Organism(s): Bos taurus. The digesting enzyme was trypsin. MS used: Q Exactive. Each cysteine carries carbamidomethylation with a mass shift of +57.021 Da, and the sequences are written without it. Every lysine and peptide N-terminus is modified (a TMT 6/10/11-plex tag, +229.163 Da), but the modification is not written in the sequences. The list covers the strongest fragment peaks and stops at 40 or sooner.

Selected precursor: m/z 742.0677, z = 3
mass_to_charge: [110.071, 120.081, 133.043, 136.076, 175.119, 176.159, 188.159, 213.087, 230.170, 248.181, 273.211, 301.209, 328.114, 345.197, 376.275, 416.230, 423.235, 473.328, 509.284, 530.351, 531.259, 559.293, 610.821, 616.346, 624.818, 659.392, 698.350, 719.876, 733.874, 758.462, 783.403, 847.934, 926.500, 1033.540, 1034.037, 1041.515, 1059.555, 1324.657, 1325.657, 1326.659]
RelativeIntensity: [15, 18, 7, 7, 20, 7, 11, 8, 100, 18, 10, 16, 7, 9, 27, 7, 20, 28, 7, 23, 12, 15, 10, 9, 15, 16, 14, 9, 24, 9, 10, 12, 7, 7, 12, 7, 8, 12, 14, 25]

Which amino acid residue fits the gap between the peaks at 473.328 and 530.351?
The gap equals 57.023 and corresponds to glycine (G), which has a residue mass of 57.021.

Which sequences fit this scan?
ADDKEACFAVEGPK - high, 99%

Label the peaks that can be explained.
{"120.081": "immonium F", "133.043": "immonium C(cam)", "230.170": "cleaved tag", "273.211": "a1", "301.209": "b1", "376.275": "y1", "416.230": "b2", "473.328": "y2", "509.284": "b5++", "530.351": "y3", "531.259": "b3", "624.818": "b7++", "659.392": "y4", "698.350": "b8++", "733.874": "b9++", "758.462": "y5", "783.403": "b10++", "847.934": "b11++"}

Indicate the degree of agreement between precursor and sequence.
The theoretical value, m/z 742.0677, yields a relative error of -0.1 ppm.

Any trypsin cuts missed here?
1, on the C-terminal side of K4.